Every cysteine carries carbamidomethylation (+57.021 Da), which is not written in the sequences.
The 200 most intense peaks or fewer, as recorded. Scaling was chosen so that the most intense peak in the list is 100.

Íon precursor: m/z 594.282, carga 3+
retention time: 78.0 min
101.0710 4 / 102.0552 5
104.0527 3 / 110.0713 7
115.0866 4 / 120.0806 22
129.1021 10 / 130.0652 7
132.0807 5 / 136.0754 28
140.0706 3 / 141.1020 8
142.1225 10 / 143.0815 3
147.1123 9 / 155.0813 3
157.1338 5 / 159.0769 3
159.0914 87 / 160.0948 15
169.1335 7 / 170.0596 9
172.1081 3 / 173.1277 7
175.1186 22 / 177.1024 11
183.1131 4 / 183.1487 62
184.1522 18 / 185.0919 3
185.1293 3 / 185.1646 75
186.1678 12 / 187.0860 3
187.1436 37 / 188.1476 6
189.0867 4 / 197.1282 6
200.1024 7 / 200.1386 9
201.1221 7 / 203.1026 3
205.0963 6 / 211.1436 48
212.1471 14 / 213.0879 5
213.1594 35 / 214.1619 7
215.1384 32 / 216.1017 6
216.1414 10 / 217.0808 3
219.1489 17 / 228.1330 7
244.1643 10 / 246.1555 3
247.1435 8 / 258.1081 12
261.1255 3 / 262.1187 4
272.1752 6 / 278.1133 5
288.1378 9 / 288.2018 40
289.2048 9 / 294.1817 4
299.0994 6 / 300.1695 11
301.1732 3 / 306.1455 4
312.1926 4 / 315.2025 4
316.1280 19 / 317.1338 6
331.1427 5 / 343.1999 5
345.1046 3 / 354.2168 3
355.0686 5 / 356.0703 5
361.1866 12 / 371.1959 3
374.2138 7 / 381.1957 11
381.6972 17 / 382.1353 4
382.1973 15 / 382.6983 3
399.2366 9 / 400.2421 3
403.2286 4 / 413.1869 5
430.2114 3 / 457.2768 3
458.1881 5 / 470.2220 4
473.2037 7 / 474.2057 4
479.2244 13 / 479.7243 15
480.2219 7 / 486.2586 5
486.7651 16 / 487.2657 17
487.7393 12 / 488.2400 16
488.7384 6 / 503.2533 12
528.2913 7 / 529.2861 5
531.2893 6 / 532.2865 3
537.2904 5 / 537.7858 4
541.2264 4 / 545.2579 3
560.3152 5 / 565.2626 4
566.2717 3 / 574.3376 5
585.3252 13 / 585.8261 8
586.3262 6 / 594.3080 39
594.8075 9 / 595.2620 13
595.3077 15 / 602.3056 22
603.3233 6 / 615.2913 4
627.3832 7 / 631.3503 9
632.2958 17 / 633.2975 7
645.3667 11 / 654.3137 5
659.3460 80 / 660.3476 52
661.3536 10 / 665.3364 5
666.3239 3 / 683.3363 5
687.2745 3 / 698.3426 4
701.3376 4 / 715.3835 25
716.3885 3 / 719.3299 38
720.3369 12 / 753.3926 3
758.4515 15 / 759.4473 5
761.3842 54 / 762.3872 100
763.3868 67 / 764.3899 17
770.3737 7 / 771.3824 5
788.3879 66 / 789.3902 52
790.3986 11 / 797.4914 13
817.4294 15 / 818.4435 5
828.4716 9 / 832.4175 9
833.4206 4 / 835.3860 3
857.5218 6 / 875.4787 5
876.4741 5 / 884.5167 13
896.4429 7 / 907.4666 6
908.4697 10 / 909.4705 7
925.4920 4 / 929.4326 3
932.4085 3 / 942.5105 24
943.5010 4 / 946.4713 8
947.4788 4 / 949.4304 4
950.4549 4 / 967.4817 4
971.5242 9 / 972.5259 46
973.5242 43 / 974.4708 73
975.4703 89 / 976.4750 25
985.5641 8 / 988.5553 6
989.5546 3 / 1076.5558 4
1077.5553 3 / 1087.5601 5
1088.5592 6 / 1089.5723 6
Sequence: INDDLTYNLSEEQAR
Certainty: strong, 90%
Calculated monoisotopic mass: 1779.8275 Da; Cleavages seen: 10 of 14; Precursor neutral mass: 1779.824 Da; Residues whose order the peaks leave open: I1-N2, L5-Y7
Annotated peaks: y6 719.33; immonium Y 136.08; y1 175.12; y5 632.30; y4 503.25; y6+i 720.34; y7 832.42; a2 200.14; y8 946.47; y3 374.21; b2 228.13; y5+i 633.30; immonium E 102.06; b4 458.19; b6-H2O 654.31; immonium Q 101.07; y8+i 947.48; b8 949.43; y7+i 833.42; y8-NH3 929.43; b7 835.39; b8-NH3 932.41; y2 246.16
Likely interfering peptide: VLWEGAQDIR [z=2] - b2 213.16; y2 288.20; b3 399.24; y3 403.23; y4 531.29; y6 659.35; y7 788.39; y8 974.47

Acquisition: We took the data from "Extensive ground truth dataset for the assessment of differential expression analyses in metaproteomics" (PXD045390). Proteolysis: trypsin. The peptide ions were fragmented by HCD; the mass spectrometer was Orbitrap Exploris 480.